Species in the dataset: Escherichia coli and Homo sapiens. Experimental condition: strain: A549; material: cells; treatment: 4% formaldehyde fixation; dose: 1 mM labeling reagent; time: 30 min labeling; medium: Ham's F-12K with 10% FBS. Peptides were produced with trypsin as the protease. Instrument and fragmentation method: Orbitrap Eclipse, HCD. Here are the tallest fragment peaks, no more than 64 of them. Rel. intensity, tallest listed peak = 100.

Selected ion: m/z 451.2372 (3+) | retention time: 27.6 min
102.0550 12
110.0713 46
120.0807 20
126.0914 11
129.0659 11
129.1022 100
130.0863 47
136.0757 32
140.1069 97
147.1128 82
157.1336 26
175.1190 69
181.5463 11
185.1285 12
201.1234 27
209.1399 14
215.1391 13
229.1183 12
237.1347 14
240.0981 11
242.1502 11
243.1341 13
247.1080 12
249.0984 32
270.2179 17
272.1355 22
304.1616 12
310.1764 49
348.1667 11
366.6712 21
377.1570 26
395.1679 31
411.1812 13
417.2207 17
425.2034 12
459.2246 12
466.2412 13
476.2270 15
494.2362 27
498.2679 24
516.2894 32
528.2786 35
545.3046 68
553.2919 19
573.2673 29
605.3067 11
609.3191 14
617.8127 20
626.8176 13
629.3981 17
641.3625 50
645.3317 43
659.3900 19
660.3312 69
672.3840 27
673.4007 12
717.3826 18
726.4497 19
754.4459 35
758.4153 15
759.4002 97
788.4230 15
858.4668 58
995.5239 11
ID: VEQHVVDGK(prop)ER
ID confidence: 90%
Other possibilities: none found
Elemental formula: C57H94N18O20; Matched intensity: 39%; Cleavages seen: 9 of 10; Organism: Homo sapiens
Peak identities:
102.0550: imm. E
110.0713: imm. H
175.1190: y(1)
201.1234: a(2)
229.1183: b(2)
304.1616: y(2)
377.1570: int EQH-H2O
395.1679: int EQH
466.2412: a(4)
476.2270: b(4)-H2O
494.2362: b(4)
498.2679: y(8)++
528.2786: y(4)-NH3
545.3046: y(4)
553.2919: y(9)-H2O++
617.8127: y(10)-H2O++
626.8176: y(10)++
660.3312: y(5)
759.4002: y(6)
858.4668: y(7)
995.5239: y(8)